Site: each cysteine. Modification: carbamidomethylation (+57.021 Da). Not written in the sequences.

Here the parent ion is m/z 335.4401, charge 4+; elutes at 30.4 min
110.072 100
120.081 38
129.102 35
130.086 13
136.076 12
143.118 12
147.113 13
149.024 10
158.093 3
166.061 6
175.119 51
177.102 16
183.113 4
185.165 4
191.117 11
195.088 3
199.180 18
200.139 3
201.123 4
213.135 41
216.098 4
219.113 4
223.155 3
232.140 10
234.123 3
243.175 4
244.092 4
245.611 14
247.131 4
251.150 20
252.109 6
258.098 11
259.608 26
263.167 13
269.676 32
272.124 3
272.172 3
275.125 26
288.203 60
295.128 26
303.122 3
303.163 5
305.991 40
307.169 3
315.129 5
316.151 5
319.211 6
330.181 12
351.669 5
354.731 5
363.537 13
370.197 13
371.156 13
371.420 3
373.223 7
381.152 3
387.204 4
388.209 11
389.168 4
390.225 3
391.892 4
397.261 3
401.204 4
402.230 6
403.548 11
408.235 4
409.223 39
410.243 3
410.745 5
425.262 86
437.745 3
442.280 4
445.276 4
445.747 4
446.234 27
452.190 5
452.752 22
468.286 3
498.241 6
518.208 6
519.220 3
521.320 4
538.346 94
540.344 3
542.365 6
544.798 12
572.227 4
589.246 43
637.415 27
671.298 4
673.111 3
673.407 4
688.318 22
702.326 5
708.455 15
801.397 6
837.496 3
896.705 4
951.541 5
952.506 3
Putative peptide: IHHNEAVLHLR (prob. 0.99)
PTMs: none
Formula: C59H95N21O15
Theoretical neutral mass: 1337.7317 Da
Share of listed intensity explained: 55%
From protein: F-box/WD repeat-containing protein 11 (FBXW11, Q9UKB1)
Position in protein: 317-327
Observed mass: 1337.731 Da
Order not shown by the fragments: none
Peak identities: 110.072 imm H, 538.346 y4, 425.262 y3, 288.203 y2, 175.119 y1, 213.135 y3^2, 409.223 y10^3, 269.676 y4^2, 637.415 y5, 275.125 int. HH, 251.150 b2, 708.455 y6, 370.197 b3-18, 363.537 y9^3, 544.798 y9^2, 388.209 b3, 518.208 int. HHNE, 319.211 y5^2, 801.397 b7, 252.109 int. HN, 351.669 b6^2, 354.731 y6^2, 702.326 b6, 452.190 int. HNEA, 316.151 b5^2, 951.541 y8, 315.129 int. NEA, 216.098 int. NE-28, 389.168 int. HHN, 244.092 int. NE, 401.204 b7^2, 247.131 int. HH-28, 408.235 y3-17, 521.320 y4-17, 223.155 a2, 410.243 y7-18^2, 307.169 y10^4, 381.152 int. HNE, 837.496 y7, 158.093 y1-17

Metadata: The sample is from Homo sapiens. Fragmentation was done with HCD.